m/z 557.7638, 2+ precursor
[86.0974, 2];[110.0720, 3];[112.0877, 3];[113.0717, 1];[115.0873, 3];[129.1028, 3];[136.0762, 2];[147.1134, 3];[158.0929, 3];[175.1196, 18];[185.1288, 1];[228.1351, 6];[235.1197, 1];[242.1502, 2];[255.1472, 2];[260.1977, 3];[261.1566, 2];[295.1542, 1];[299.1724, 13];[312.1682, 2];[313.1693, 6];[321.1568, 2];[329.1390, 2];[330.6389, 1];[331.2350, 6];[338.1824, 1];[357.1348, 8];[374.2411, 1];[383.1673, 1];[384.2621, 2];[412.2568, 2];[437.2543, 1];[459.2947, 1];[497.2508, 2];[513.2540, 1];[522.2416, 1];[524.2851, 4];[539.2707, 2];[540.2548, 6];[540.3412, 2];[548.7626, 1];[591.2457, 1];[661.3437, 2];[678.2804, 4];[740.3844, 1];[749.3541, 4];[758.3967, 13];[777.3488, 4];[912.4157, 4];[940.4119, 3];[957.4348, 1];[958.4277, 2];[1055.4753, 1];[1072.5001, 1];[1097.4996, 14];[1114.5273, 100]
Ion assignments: 110.0720 imm H | 112.0877 imm R-NH3 | 136.0762 imm Y | 158.0929 y1-NH3+ | 175.1196 y1+ | 321.1568 y2-NH3+ | 329.1390 a3+ | 330.6389 b6-H2O++ | 338.1824 y2+ | 357.1348 b3+ | 437.2543 y3+ | 524.2851 y4+ | 548.7626 prec-H2O++ | 591.2457 b5+ | 661.3437 y5+ | 678.2804 b6+ | 740.3844 y6-H2O+ | 749.3541 a7+ | 758.3967 y6+ | 777.3488 b7+ | 912.4157 a8+ | 940.4119 b8+ | 1114.5273 prec+
Best hit: C[Pyro-carbamidomethyl]GRPHSVYR
Estimated confidence: 0.70
Lower-ranked matches: anything else - 0.30

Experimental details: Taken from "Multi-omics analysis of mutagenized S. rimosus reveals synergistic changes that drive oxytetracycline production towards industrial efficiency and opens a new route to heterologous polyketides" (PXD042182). Biological source: Streptomyces rimosus subsp. rimosus. Sample details: material: cells. The protease used was trypsin. Mass spectrometer used: Q Exactive HF. Fragments with a clear isotope pattern were recalculated as singly charged ions.